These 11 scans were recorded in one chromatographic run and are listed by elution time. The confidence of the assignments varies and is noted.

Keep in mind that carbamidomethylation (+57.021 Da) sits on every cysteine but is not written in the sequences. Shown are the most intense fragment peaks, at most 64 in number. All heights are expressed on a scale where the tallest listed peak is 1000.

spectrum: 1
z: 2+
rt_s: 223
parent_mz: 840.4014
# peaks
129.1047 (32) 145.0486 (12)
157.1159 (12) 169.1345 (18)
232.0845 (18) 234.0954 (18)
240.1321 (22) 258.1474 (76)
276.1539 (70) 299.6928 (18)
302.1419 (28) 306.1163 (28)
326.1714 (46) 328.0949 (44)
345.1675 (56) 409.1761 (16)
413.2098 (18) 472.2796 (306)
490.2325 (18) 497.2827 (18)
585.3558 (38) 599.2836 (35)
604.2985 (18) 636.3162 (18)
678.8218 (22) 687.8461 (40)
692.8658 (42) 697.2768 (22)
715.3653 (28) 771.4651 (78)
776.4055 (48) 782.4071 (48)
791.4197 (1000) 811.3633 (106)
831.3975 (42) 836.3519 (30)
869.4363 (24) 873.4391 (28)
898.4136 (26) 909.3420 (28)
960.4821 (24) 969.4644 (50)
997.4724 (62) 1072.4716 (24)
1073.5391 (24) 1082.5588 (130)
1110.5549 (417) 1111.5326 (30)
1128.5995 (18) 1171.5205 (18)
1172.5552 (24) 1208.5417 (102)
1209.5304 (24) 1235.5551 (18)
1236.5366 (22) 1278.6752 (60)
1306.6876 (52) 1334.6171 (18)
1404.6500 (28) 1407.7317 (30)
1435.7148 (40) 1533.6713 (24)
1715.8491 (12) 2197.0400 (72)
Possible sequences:
  AGS[Phospho]GSTRPDSVLPVEK - highly likely
  AGSGS[Phospho]TRPDSVLPVEK - less likely
The doubt is over which residue is modified.
Peak identities, taking the likeliest candidate: 258.1474 (y(2)-H2O); 276.1539 (y(2)); 326.1714 (int. PVE); 472.2796 (y(4)); 585.3558 (y(5)); 599.2836 (b(7)-H3PO4); 604.2985 (b(13)-H3PO4(2+)); 692.8658 (y(13)(2+)); 697.2768 (b(7)); 771.4651 (y(7)); 791.4197 (prec-H3PO4(2+)); 811.3633 (b(9)-H3PO4); 831.3975 (prec-H2O(2+)); 898.4136 (b(10)-H3PO4); 909.3420 (b(9)); 997.4724 (b(11)-H3PO4); 1110.5549 (b(12)-H3PO4); 1208.5417 (b(12)); 1306.6876 (b(14)-H3PO4); 1404.6500 (b(14)); 1435.7148 (b(15)-H3PO4); 1533.6713 (b(15))

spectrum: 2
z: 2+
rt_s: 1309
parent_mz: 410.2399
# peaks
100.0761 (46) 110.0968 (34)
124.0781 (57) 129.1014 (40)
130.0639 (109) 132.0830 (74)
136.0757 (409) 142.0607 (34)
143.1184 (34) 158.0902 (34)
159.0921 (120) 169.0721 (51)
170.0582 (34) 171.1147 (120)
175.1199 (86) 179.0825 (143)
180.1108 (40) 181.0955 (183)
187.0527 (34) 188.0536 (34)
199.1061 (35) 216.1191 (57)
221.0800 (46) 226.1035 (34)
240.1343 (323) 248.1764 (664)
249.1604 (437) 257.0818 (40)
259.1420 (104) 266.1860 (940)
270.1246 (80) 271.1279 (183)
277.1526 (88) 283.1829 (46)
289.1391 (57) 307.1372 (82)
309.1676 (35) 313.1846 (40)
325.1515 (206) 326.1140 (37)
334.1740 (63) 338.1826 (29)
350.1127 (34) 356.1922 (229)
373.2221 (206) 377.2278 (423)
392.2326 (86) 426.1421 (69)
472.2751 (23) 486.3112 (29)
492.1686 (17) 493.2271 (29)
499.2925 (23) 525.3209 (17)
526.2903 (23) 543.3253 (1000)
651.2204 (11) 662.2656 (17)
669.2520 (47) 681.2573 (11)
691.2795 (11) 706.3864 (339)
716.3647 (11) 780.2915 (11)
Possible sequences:
  LYGLPTR - almost certain
Peak identities: 136.0757 (Y immonium); 158.0902 (y(1)-NH3); 175.1199 (y(1)); 249.1604 (a(2)); 259.1420 (b(2)-H2O); 277.1526 (b(2)); 334.1740 (b(3)); 356.1922 (y(3)-NH3); 373.2221 (y(3)); 486.3112 (y(4)); 525.3209 (y(5)-H2O); 526.2903 (y(5)-NH3); 543.3253 (y(5)); 706.3864 (y(6))

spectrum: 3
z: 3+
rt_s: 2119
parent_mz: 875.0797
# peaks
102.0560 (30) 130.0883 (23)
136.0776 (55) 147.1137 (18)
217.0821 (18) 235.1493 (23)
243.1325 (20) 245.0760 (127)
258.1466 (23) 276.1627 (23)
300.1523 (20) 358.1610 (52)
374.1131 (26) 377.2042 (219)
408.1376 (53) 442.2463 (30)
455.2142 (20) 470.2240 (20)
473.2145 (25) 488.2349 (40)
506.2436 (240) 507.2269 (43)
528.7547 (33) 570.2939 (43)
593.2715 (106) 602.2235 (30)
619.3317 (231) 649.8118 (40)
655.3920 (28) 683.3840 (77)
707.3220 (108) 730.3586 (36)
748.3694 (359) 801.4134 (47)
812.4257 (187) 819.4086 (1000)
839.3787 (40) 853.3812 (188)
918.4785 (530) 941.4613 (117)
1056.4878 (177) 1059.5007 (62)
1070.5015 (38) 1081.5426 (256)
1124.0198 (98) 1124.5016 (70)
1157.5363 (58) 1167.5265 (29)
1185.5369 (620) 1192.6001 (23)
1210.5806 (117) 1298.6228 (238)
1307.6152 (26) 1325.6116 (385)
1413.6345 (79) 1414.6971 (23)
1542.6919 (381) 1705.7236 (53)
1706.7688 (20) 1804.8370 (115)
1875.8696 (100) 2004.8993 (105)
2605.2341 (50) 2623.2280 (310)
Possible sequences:
  DGLRQLEEDEIDEYVAEIETEK - almost certain
Peak identities: 102.0560 (E immonium); 130.0883 (y(1)-NH3); 136.0776 (Y immonium); 147.1137 (y(1)); 217.0821 (int. ED-CO); 243.1325 (int. LE); 245.0760 (int. ED); 258.1466 (a(3)); 358.1610 (int. DEI); 377.2042 (y(3)); 408.1376 (int. DEY); 442.2463 (b(4)); 488.2349 (y(4)-H2O); 506.2436 (y(4)); 528.7547 (b(9)(2+)); 570.2939 (b(5)); 593.2715 (b(10)(2+)); 619.3317 (y(5)); 649.8118 (b(11)(2+)); 655.3920 (a(6)); 683.3840 (b(6)); 707.3220 (b(12)(2+)); 730.3586 (y(6)-H2O); 748.3694 (y(6)); 801.4134 (y(7)-H2O); 812.4257 (b(7)); 819.4086 (y(7)); 853.3812 (b(14)(2+)); 918.4785 (y(8)); 941.4613 (b(8)); 1056.4878 (b(9)); 1059.5007 (b(18)(2+)); 1081.5426 (y(9)); 1124.0198 (b(19)(2+)); 1157.5363 (a(10)); 1167.5265 (b(10)-H2O); 1185.5369 (b(10)); 1210.5806 (y(10)); 1298.6228 (b(11)); 1307.6152 (y(11)-H2O); 1325.6116 (y(11)); 1413.6345 (b(12)); 1542.6919 (b(13)); 1705.7236 (b(14)); 1804.8370 (b(15)); 1875.8696 (b(16)); 2004.8993 (b(17)); 2623.2280 (prec)

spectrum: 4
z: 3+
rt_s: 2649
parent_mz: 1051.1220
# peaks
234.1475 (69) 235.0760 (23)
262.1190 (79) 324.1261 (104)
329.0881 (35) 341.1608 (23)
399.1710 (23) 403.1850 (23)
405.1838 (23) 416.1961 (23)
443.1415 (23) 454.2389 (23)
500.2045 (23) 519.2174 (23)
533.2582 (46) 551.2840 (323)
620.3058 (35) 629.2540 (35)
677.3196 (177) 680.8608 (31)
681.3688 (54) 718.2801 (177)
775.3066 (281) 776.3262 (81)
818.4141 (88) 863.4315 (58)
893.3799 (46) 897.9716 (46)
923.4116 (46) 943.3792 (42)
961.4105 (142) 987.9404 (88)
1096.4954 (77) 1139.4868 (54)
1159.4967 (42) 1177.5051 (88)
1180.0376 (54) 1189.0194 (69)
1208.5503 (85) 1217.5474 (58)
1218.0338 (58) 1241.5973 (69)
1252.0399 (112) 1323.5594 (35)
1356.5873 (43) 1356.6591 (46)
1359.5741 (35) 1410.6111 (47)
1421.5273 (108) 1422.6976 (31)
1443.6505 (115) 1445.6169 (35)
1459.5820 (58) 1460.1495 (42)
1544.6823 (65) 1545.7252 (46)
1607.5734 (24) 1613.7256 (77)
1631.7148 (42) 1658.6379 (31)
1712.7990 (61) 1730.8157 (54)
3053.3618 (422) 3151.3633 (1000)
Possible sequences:
  FNATVERPYYDSTSVDESESVGS[Phospho]PGYSK - almost certain
Peak identities: 234.1475 (y(2)); 262.1190 (b(2)); 403.1850 (int. TSVD); 416.1961 (b(4)-H2O); 551.2840 (y(5)); 620.3058 (y(6)-H3PO4); 677.3196 (y(7)-H3PO4); 718.2801 (y(6)); 775.3066 (y(7)); 818.4141 (b(7)); 863.4315 (y(9)-H3PO4); 923.4116 (b(16)(2+)); 943.3792 (y(9)-H2O); 961.4105 (y(9)); 987.9404 (b(17)(2+)); 1139.4868 (b(20)(2+)); 1180.0376 (b(21)-H2O(2+)); 1189.0194 (b(21)(2+)); 1208.5503 (y(12)-H3PO4); 1217.5474 (b(22)(2+)); 1241.5973 (b(10)); 1252.0399 (b(23)-H3PO4(2+)); 1323.5594 (y(13)-H3PO4); 1359.5741 (y(24)(2+)); 1410.6111 (b(26)-H3PO4(2+)); 1421.5273 (y(13)); 1443.6505 (b(12)); 1445.6169 (y(26)(2+)); 1459.5820 (b(26)(2+)); 1544.6823 (b(13)); 1613.7256 (b(14)-H2O); 1631.7148 (b(14)); 1712.7990 (b(15)-H2O); 1730.8157 (b(15))

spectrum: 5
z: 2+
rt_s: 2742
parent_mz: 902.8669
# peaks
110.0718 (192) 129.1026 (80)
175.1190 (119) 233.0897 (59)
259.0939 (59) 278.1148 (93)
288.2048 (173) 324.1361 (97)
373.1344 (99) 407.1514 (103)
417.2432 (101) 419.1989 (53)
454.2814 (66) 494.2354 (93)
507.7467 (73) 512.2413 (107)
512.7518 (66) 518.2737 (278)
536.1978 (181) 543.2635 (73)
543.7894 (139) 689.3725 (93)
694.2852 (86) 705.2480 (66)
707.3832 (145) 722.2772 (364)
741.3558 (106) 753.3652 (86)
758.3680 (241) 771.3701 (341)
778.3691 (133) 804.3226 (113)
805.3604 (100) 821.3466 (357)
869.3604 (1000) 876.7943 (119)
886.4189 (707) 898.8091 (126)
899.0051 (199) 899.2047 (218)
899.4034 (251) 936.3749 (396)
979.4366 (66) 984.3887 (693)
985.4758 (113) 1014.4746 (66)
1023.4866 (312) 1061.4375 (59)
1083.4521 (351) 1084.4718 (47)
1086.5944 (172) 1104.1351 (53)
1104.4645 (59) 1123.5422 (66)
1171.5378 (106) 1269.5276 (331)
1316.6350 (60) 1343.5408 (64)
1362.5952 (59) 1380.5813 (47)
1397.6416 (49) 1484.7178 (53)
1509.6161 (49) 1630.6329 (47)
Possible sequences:
  YNEEWVDPSS[Phospho]PM[Oxidation]VR - more likely than not
  YNEEWVDPS[Phospho]SPM[Oxidation]VR - less likely
The doubt is over which residue is modified.
Peak identities, taking the likeliest candidate: 175.1190 (y(1)); 259.0939 (int. EE); 278.1148 (b(2)); 373.1344 (int. NEE); 407.1514 (b(3)); 518.2737 (y(4)); 536.1978 (b(4)); 694.2852 (a(5)); 705.2480 (b(5)-NH3); 722.2772 (b(5)); 804.3226 (b(6)-NH3); 805.3604 (y(7)-CH4SO); 821.3466 (b(6)); 869.3604 (y(7)); 886.4189 (y(8)-H3PO4); 936.3749 (b(7)); 984.3887 (y(8)); 985.4758 (y(9)-H3PO4); 1083.4521 (y(9)); 1269.5276 (y(10)); 1380.5813 (y(11)-H2O); 1509.6161 (y(12)-H2O); 1630.6329 (b(13))

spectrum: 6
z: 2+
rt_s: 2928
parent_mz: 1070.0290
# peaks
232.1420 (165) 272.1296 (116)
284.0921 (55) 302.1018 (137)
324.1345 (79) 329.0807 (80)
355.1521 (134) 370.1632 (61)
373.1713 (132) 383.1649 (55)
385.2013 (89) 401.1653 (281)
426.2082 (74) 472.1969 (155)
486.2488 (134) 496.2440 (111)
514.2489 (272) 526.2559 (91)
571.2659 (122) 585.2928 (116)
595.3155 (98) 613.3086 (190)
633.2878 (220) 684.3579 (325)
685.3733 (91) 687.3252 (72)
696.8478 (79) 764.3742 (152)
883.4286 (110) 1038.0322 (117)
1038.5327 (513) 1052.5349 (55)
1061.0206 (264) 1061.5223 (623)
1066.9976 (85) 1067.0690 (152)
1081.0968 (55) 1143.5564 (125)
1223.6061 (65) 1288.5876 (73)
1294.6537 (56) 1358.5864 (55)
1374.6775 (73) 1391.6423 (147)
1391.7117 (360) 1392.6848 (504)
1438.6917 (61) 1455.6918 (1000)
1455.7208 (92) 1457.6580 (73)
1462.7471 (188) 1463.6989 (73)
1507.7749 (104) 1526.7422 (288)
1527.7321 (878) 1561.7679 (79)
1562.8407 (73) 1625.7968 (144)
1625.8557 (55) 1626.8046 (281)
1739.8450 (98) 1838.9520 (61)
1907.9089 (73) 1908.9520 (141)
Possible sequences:
  EGDVIVAPAGSIM[Oxidation]HLANTDGR - highly likely
Peak identities: 232.1420 (y(2)); 284.0921 (b(3)-H2O); 302.1018 (b(3)); 373.1713 (a(4)); 401.1653 (b(4)); 496.2440 (b(5)-H2O); 514.2489 (b(5)); 595.3155 (b(6)-H2O); 613.3086 (b(6)); 633.2878 (y(6)); 684.3579 (b(7)); 883.4286 (y(8)); 1038.0322 (prec-CH4SO(2+)); 1061.0206 (prec-H2O(2+)); 1061.5223 (prec-NH3(2+)); 1143.5564 (y(10)); 1223.6061 (y(12)-CH4SO); 1294.6537 (y(13)-CH4SO); 1438.6917 (y(14)-NH3); 1455.6918 (y(14)); 1526.7422 (y(15)); 1625.7968 (y(16)); 1626.8046 (y(16) 13C); 1907.9089 (b(19))

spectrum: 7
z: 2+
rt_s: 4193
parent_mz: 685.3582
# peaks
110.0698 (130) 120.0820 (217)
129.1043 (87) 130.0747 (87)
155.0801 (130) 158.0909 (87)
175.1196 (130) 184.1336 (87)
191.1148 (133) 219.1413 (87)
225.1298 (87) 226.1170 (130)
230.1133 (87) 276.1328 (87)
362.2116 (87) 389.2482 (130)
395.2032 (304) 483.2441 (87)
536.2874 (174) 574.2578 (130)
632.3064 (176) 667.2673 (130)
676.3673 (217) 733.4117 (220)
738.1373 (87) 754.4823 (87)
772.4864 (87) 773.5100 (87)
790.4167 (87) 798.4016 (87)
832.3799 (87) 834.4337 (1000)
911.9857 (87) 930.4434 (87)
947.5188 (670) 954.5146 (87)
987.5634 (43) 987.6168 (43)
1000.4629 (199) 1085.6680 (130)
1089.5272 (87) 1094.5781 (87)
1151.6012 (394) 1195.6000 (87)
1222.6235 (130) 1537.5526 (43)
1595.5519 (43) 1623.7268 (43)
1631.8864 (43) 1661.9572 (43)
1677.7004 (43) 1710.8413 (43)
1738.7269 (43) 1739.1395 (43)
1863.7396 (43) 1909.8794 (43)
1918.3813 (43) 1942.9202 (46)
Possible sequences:
  FAGFLTTNETIR - almost certain
Peak identities: 120.0820 (F immonium); 158.0909 (y(1)-NH3); 175.1196 (y(1)); 191.1148 (a(2)); 276.1328 (b(3)); 389.2482 (y(3)); 536.2874 (b(5)); 676.3673 (prec-H2O(2+)); 834.4337 (y(7)); 947.5188 (y(8)); 1094.5781 (y(9)); 1151.6012 (y(10)); 1195.6000 (b(11)); 1222.6235 (y(11))

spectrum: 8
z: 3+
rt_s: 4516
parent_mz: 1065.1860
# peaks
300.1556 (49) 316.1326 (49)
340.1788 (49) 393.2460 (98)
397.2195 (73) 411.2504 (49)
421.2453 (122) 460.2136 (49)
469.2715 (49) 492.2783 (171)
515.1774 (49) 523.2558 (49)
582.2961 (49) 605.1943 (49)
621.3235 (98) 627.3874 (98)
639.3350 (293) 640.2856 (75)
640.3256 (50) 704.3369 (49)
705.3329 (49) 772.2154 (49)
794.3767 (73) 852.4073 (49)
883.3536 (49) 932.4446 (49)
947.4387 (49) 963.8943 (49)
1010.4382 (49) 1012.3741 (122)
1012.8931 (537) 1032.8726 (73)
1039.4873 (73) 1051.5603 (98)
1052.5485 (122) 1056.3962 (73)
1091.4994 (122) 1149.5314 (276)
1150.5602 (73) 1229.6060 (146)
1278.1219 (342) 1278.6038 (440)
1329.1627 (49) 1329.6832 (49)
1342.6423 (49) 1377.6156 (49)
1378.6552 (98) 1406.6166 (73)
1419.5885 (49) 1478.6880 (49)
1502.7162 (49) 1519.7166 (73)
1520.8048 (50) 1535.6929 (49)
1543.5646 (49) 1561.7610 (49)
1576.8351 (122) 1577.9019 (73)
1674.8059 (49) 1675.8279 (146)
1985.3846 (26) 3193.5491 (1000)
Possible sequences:
  EPIVAEPEPEPAM[Oxidation]IPVTVEPEES[Phospho]PRAVGK - highly likely
Peak identities: 300.1556 (int. VAE); 316.1326 (int. PAM[Oxidation]); 421.2453 (b(4)-H2O); 492.2783 (b(5)-H2O); 621.3235 (b(6)-H2O); 627.3874 (y(6)); 639.3350 (b(6)); 640.3256 (y(12)-H3PO4(2+)); 794.3767 (y(7)); 1051.5603 (y(10)-H3PO4); 1149.5314 (y(10)); 1229.6060 (y(22)(2+)); 1278.1219 (y(23)(2+)); 1329.1627 (y(25)-H3PO4(2+)); 1342.6423 (y(24)(2+)); 1377.6156 (y(12)); 1478.6880 (y(13)); 1519.7166 (b(14)); 1576.8351 (y(15)-H3PO4); 1674.8059 (y(15)); 3193.5491 (prec)

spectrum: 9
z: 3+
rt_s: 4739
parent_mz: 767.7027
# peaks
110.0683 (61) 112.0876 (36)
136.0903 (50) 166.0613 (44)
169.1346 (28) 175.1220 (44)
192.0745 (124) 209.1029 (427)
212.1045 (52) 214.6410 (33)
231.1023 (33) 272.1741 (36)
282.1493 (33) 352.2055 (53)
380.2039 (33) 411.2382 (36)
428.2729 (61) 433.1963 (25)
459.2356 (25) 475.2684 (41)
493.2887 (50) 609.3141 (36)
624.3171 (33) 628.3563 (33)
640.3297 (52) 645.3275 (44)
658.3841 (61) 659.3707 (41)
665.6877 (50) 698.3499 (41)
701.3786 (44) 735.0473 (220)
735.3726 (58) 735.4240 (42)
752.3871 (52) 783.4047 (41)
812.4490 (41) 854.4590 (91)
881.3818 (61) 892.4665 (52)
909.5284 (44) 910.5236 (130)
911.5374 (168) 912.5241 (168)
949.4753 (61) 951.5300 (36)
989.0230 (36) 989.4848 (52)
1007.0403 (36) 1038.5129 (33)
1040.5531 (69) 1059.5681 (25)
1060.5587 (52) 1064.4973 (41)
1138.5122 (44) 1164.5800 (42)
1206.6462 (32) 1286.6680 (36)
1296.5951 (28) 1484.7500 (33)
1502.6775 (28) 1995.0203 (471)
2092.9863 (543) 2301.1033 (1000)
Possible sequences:
  AHPGGPALSEFVWATGNT[Phospho]PRR - more likely than not
  AHPGGPALSEFVWAT[Phospho]GNTPRR - less likely
The doubt is over which residue is modified.
Peak identities, taking the likeliest candidate: 112.0876 (R-NH3 immonium); 175.1220 (y(1)); 209.1029 (b(2)); 212.1045 (int. PGG); 214.6410 (y(3)(2+)); 411.2382 (y(3)-NH3); 428.2729 (y(3)); 459.2356 (b(10)(2+)); 645.3275 (int. PALSEF); 701.3786 (b(8)); 735.0473 (prec-H3PO4(3+)); 752.3871 (b(15)-H2O(2+)); 854.4590 (y(8)-H3PO4); 881.3818 (y(7)); 892.4665 (y(16)-H3PO4(2+)); 949.4753 (y(18)-H3PO4(2+)); 989.4848 (y(18)-H2O(2+)); 1040.5531 (y(9)-H3PO4); 1064.4973 (b(11)); 1138.5122 (y(9)); 1286.6680 (y(11)-H3PO4); 1995.0203 (y(19)-H3PO4); 2092.9863 (y(19)); 2301.1033 (prec)

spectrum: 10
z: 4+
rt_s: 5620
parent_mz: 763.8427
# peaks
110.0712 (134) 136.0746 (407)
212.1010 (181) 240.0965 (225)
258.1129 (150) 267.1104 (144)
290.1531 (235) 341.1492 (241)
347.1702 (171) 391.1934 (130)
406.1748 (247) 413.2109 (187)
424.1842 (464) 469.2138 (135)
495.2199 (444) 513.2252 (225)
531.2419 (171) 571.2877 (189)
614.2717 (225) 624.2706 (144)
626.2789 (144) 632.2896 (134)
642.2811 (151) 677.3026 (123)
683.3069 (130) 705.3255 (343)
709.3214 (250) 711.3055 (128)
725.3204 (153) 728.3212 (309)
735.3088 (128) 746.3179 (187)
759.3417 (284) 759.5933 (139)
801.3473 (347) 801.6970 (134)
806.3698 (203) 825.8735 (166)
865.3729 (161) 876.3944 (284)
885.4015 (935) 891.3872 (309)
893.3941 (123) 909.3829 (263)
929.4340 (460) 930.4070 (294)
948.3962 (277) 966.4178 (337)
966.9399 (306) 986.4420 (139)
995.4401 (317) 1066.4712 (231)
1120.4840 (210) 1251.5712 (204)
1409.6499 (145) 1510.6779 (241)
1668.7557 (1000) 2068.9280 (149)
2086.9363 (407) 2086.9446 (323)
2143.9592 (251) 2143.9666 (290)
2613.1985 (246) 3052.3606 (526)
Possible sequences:
  EQTTATGGYGPGYTGTTGTGGAHGATEGTHEK - almost certain
Peak identities: 110.0712 (H immonium); 136.0746 (Y immonium); 212.1010 (int. GPG); 240.0965 (b(2)-H2O); 258.1129 (b(2)); 267.1104 (int. HE); 341.1492 (b(3)-H2O); 413.2109 (y(3)); 513.2252 (b(5)-H2O); 531.2419 (b(5)); 571.2877 (y(5)); 614.2717 (b(6)-H2O); 626.2789 (y(13)(2+)); 632.2896 (b(6)); 683.3069 (y(6)-NH3); 705.3255 (y(15)(2+)); 728.3212 (b(8)-H2O); 746.3179 (b(8)); 759.3417 (prec-H2O(4+)); 759.5933 (prec-NH3(4+)); 806.3698 (y(17)(2+)); 825.8735 (y(18)-H2O(2+)); 876.3944 (y(19)-H2O(2+)); 885.4015 (y(19)(2+)); 891.3872 (b(9)-H2O); 909.3829 (b(9)); 929.4340 (y(9)); 948.3962 (b(10)-H2O); 966.4178 (b(10)); 966.9399 (y(20)(2+)); 986.4420 (y(21)-H2O(2+)); 995.4401 (y(21)(2+)); 1066.4712 (y(10)); 1120.4840 (b(12)); 1251.5712 (y(13)); 1409.6499 (y(15)); 1510.6779 (y(16)); 1668.7557 (y(18)); 2068.9280 (y(22)-H2O); 2086.9446 (y(22)); 2143.9666 (y(23)); 3052.3606 (prec)

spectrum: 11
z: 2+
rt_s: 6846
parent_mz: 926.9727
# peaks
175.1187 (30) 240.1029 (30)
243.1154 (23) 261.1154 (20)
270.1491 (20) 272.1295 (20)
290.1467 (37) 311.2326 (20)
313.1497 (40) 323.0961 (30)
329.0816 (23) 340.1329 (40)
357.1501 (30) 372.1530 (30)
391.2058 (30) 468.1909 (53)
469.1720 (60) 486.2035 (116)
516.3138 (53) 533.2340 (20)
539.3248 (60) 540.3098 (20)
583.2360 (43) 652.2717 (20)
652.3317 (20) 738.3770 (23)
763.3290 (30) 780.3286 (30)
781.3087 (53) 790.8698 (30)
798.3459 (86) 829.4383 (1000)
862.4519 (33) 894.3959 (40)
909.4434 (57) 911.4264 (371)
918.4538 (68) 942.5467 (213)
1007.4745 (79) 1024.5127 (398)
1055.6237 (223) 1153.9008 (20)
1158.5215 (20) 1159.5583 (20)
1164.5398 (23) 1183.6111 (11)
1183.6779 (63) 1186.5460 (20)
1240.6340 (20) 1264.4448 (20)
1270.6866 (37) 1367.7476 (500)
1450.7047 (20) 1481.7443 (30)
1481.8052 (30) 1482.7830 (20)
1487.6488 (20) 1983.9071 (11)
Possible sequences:
  [Acetyl]-SQNNPSQLLPSELIDR - almost certain
Peak identities: 175.1187 (y(1)); 290.1467 (y(2)); 313.1497 (int. PSQ); 357.1501 (int. QNN); 372.1530 (b(3)); 468.1909 (b(4)-H2O); 469.1720 (b(4)-NH3); 486.2035 (b(4)); 516.3138 (y(4)); 583.2360 (b(5)); 652.2717 (b(6)-H2O); 780.3286 (b(7)-H2O); 781.3087 (b(7)-NH3); 798.3459 (b(7)); 829.4383 (y(7)); 862.4519 (y(15)(2+)); 894.3959 (b(8)-NH3); 911.4264 (b(8)); 918.4538 (prec-NH3(2+)); 1007.4745 (b(9)-NH3); 1024.5127 (b(9)); 1055.6237 (y(9)); 1183.6779 (y(10)); 1270.6866 (y(11)); 1367.7476 (y(12)); 1450.7047 (b(13)); 1481.8052 (y(13))

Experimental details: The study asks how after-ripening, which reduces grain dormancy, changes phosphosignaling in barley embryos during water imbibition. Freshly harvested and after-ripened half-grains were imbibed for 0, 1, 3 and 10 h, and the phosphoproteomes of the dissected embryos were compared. The sample: organism: Hordeum vulgare; strain: Golden Promise; material: embryo; extract: phosphopeptide enrichment (HAMMOC, titania). Proteins were digested with trypsin. Data were collected on TripleTOF 5600.